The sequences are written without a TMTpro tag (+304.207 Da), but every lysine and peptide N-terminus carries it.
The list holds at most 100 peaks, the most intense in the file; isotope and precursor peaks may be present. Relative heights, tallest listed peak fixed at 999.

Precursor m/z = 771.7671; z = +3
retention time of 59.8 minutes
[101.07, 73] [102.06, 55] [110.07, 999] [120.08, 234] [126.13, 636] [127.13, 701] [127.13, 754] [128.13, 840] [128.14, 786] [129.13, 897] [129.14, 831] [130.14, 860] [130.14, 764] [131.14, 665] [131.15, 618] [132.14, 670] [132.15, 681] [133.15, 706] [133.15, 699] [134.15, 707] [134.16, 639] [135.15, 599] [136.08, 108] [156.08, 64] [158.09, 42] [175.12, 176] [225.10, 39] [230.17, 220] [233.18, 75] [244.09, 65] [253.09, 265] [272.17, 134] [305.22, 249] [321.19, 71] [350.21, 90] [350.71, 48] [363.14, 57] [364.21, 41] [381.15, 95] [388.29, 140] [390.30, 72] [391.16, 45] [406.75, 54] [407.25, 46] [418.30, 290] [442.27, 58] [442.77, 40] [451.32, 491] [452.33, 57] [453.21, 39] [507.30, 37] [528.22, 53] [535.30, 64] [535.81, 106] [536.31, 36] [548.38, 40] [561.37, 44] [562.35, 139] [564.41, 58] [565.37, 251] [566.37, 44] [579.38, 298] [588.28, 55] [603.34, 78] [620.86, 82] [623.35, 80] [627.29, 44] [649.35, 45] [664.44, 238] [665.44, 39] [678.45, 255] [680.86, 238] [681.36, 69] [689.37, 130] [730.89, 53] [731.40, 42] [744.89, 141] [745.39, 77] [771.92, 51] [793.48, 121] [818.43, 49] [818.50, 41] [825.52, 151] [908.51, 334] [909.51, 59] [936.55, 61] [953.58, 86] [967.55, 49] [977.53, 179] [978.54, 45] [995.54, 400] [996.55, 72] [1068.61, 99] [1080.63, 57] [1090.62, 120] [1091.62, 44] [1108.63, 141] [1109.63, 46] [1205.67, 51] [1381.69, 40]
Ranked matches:
1. LFVEDSIHDQFVQK (very strong)
Modifications: only the fixed ones
Bond coverage: 13 of 13
Taxon: Mus musculus
Matched peaks: y1 +K 451.32 | y2 +Q 579.38 | y3 +V 678.45 | y4 +F 825.52 | y5 +Q 953.58 | y6 +D 1068.61 | y7 +H 1205.67 | y7++ 603.34 | b1 +L 418.30 | b2 +F 565.37 | b3 +V 664.44 | b4 +E 793.48 | b5 +D 908.51 | b6 +S 995.54 | b7 +I 1108.63 | b8++ +H 623.35 | b9++ +D 680.86 | b10++ +Q 744.89 | b11++ +F 818.43 | y2-H2O 561.37 | y2-NH3 562.35 | y5-NH3 936.55 | b6-H2O 977.53 | b7-H2O 1090.62 | a1 390.30 | a6 967.55 | a7 1080.63 | internal-HD-CO 225.10 | internal-DQ 244.09 | internal-HD 253.09 | internal-HDQ 381.15 | internal-DQF 391.16 | internal-DSIH 453.21 | internal-HDQF 528.22 | imm Q 101.07 | imm E 102.06 | imm H 110.07 | imm F 120.08 | intact tag 305.22 | tag reporter 126.13 | tag reporter 127.13 | tag reporter 127.13 | tag reporter 128.13 | tag reporter 128.14 | tag reporter 129.13 | tag reporter 129.14 | tag reporter 130.14 | tag reporter 130.14 | tag reporter 131.14 | tag reporter 131.15 | tag reporter 132.14 | tag reporter 132.15 | tag reporter 133.15 | tag reporter 133.15 | tag reporter 134.15 | tag reporter 134.16 | tag reporter 135.15 | y1 M+1 452.33 | b2 M+1 566.37 | b3 M+1 665.44 | b9++ M+1 681.36 | b10++ M+1 745.39 | b5 M+1 909.51 | b6-H2O M+1 978.54 | b6 M+1 996.55 | b7-H2O M+1 1091.62 | b7 M+1 1109.63

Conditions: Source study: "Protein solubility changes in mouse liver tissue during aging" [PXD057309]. Sample from Mus musculus. Conditions of this sample: run type: fraction series; material: liver; fraction: 48. The enzyme used for digestion was trypsin. Recorded with HCD fragmentation (instrument: Orbitrap Exploris 480).